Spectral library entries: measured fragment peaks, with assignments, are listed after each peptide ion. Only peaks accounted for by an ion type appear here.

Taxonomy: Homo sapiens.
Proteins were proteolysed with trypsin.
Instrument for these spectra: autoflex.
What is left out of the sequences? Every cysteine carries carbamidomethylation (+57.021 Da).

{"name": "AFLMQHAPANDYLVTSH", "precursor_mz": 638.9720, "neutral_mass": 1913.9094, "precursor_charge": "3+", "mz_values": [191.118, 219.110, 393.141, 397.163, 443.221, 448.725, 556.313, 590.260, 598.777, 632.985, 719.360, 728.346, 792.365, 799.392, 840.397, 848.904, 948.448, 1116.526, 1196.542], "intensity_values": [13, 18, 13, 22, 41, 16, 65, 16, 26, 21, 59, 34, 22, 81, 27, 100, 16, 44, 17], "ion": ["a2", "b2", "internal-NDY", "internal-MQH", "y4", "b8²⁺", "y5", "b11-NH3²⁺", "b11²⁺", "parent-H2O³⁺", "y6", "b6", "y14²⁺", "b7", "y15-NH3²⁺", "y15²⁺", "y8", "y10", "b11"]}
Estimated confidence: confident

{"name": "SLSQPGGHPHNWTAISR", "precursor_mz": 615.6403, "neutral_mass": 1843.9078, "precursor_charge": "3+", "mz_values": [201.123, 272.158, 398.200, 416.210, 492.753, 532.771, 541.278, 609.814, 636.288, 666.827, 715.354, 733.385, 770.382, 770.871, 814.383, 822.898, 823.401, 847.439, 984.492, 1081.553], "intensity_values": [2, 3, 5, 4, 3, 3, 6, 3, 3, 9, 100, 3, 3, 13, 2, 17, 27, 7, 2, 13], "ion": ["b2", "internal-AIS", "b4-H2O", "b4", "y8²⁺", "y9-NH3²⁺", "y9²⁺", "y10²⁺", "internal-PHNWT", "y12²⁺", "y13²⁺", "y6", "y14-H2O²⁺", "y14-NH3²⁺", "y15-NH3²⁺", "y15²⁺", "y15²⁺ iso1", "y7", "y8", "y9"]}
Estimated confidence: confident